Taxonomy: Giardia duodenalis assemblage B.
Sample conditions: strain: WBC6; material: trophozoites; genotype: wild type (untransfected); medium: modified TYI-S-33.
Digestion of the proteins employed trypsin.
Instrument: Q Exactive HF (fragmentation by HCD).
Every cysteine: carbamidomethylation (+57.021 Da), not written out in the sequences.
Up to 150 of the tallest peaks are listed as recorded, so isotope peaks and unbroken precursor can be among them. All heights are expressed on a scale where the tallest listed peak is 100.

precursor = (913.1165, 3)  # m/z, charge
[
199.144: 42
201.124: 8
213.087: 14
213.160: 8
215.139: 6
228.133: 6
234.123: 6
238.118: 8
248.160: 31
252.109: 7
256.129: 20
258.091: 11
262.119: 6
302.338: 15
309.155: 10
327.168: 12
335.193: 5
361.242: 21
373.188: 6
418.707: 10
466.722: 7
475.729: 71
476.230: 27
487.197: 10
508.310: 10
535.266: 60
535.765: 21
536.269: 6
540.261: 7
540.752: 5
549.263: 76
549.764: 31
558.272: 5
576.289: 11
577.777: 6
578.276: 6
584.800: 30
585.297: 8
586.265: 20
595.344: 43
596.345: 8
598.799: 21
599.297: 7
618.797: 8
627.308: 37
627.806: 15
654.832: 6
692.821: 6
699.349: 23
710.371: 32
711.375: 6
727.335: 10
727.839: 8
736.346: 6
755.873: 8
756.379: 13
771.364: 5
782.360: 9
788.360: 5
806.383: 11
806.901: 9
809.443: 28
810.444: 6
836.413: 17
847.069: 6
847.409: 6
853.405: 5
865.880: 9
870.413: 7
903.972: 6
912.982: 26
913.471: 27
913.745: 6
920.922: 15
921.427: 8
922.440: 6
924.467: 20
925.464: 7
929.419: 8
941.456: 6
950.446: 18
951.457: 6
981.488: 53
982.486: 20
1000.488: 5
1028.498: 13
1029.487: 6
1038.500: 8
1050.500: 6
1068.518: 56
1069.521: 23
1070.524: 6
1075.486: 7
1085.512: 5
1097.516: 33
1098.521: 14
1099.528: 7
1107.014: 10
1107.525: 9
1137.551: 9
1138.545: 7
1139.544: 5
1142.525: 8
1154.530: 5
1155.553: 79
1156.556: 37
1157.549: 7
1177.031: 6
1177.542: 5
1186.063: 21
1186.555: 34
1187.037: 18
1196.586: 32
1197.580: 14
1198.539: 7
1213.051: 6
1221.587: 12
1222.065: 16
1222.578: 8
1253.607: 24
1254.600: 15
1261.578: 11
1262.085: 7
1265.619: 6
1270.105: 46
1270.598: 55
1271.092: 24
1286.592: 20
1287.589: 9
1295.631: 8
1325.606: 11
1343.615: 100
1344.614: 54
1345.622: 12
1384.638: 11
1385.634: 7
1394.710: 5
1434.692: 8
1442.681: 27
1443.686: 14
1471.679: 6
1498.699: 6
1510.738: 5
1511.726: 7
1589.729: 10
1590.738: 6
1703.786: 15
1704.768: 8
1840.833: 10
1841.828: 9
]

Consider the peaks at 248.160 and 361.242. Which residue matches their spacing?
The spacing of 113.082 matches leucine or isoleucine (L/I), whose residue mass is 113.084.

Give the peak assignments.
248.16 → y(2) +TK
361.24 → y(3) +L
508.31 → y(4) +F
595.34 → y(5) +S
710.37 → y(6) +D
809.44 → y(7) +V
924.47 → y(8) +D
981.49 → y(9) +G
1068.52 → y(10) +S
1155.55 → y(11) +S
1286.59 → y(12) +M
1343.62 → y(13) +G
1442.68 → y(14) +V
1589.73 → y(15) +F
1703.79 → y(16) +N
1840.83 → y(17) +H
920.92 → y(17)++
1107.01 → y(20)++ +CVI
1142.53 → y(21)++ +A
1186.06 → y(22)++ +S
1221.59 → y(23)++ +A
1270.11 → y(24)++ +P
847.07 → y(24)+++
199.14 → b(2) +VV
1295.63 → b(12)
1394.71 → b(13) +V
1050.50 → y(10)-H2O
1137.55 → y(11)-H2O
1325.61 → y(13)-H2O
1177.03 → y(22)-H2O++
1213.05 → y(23)-NH3++
1261.58 → y(24)-NH3++
1434.69 → b(14)-NH3
870.41 → b(17)-NH3++
213.16 → VI internal
215.14 → LT internal
234.12 → NF-CO internal
238.12 → PAS-H2O internal
252.11 → HN internal
256.13 → PAS internal
262.12 → NF internal
327.17 → PASA internal
373.19 → CVI internal
487.20 → PASAC internal
586.27 → PASACV internal
596.35 → y(5) iso1
711.38 → y(6) iso1
810.44 → y(7) iso1
847.41 → y(24)+++ iso1
921.43 → y(17)++ iso1
925.46 → y(8) iso1
982.49 → y(9) iso1
1069.52 → y(10) iso1
1070.52 → y(10) iso2
1107.53 → y(20)++ iso1
1138.55 → y(11)-H2O iso1
1139.54 → y(11)-H2O iso2
1156.56 → y(11) iso1
1157.55 → y(11) iso2
1177.54 → y(22)-H2O++ iso1
1186.56 → y(22)++ iso1
1262.09 → y(24)-NH3++ iso1
1270.60 → y(24)++ iso1
1271.09 → y(24)++ iso2
1287.59 → y(12) iso1
1344.61 → y(13) iso1
1345.62 → y(13) iso2
1443.69 → y(14) iso1
1590.74 → y(15) iso1
1841.83 → y(17) iso1

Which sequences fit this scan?
1. VVPASACVIHNFVGMSSGDVDSFLTK (confidence 0.99)